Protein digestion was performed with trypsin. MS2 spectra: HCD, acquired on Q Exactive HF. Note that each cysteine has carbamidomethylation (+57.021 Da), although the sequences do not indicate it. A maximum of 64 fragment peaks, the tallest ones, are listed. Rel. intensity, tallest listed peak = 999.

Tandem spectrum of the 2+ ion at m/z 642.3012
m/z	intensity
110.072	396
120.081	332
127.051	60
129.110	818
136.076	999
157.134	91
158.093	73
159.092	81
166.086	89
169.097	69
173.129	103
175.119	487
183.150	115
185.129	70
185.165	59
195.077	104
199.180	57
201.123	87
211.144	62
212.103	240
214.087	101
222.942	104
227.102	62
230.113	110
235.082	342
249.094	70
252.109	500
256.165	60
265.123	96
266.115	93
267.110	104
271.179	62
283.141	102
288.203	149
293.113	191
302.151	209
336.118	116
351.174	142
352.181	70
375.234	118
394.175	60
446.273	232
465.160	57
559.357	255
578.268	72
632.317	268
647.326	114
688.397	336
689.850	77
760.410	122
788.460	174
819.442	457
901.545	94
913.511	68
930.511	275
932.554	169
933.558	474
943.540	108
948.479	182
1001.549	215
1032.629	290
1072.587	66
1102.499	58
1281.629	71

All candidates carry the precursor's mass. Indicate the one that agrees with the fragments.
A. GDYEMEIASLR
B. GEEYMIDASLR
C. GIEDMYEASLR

Answer: A
For the b and y ions, the match counts are 10 for A, 4 for B and 4 for C.

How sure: 99%
Ions assigned:
136.076  Imm-Y
175.119  y_1
819.442  y_7
688.397  y_6
559.357  y_5
446.273  y_4
948.479  y_8
288.203  y_2
375.234  y_3
336.118  b_3
158.093  y_1-NH3
271.179  y_2-NH3
465.160  b_4